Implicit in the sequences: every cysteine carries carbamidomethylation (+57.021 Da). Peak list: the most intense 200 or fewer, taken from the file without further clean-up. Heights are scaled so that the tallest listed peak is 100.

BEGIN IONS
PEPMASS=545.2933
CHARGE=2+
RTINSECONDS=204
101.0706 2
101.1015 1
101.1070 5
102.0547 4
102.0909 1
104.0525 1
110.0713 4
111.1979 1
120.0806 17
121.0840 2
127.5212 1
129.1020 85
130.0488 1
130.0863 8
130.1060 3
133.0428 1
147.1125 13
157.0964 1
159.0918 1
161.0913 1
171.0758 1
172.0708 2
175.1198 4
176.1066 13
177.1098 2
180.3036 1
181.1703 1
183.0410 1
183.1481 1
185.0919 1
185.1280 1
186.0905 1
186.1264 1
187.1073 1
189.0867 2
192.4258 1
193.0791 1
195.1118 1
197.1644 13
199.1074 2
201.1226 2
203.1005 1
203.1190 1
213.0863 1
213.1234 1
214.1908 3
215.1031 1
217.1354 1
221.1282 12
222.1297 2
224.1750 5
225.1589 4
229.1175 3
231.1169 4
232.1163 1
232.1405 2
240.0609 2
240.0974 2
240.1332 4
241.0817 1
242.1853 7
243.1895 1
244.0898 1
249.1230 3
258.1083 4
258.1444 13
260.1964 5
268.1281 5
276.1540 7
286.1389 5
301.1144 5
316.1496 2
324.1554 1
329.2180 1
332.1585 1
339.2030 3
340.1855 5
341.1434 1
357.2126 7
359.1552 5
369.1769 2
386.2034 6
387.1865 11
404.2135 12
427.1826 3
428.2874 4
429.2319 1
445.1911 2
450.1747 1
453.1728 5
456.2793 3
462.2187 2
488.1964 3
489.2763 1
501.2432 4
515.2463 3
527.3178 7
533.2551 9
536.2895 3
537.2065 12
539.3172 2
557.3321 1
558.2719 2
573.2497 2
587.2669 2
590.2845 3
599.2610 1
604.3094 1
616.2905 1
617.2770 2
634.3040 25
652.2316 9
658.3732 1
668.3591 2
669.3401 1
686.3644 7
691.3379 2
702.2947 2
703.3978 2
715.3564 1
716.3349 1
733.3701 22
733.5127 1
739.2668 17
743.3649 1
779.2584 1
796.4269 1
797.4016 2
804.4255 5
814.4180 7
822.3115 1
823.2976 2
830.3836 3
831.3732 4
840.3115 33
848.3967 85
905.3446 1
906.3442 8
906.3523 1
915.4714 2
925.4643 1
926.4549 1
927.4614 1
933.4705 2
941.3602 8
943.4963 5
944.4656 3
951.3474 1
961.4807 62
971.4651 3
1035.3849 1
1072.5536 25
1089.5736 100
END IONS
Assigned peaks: 101.11 = a1; 102.05 = Imm-E; 104.05 = Imm-M; 129.10 = y1-H2O; 130.09 = y1-NH3; 130.11 = y1-H2O iso1; 133.04 = Imm-C(cam); 147.11 = y1; 214.19 = a2; 224.18 = b2-H2O; 225.16 = b2-NH3; 242.19 = b2; 243.19 = b2 iso1; 260.20 = y2; 428.29 = y4; 515.25 = b4-H2O; 533.26 = b4; 536.29 = precursor-H2O 2+; 539.32 = y5-H2O; 557.33 = y5; 830.38 = b7; 831.37 = y7-NH3; 848.40 = y7; 925.46 = b8-H2O; 926.45 = b8-NH3; 927.46 = b8-NH3 iso1; 944.47 = y8-NH3; 961.48 = y8; 1089.57 = precursor
Rank 1: KIMCEAPLK (0.98)
Mods: only the fixed ones
Elemental formula: C47H84N12O13S2
Monoisotopic mass: 1088.5722 Da
Precursor error: -0.2 ppm
Backbone bonds with an ion: 6 of 8
Neutral mass: 1088.572 Da
Order not shown by the fragments: M3-C4, A6-P7
Probable co-eluting peptide: FTTSDSCDR [z=2] - 175.12 = y1; 249.12 = b2; 450.17 = y3; 537.21 = y4; 652.23 = y5; 739.27 = y6; 840.31 = y7; 941.36 = y8

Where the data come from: The protein sample was treated with trypsin for digestion. Measured on Orbitrap Fusion Lumos.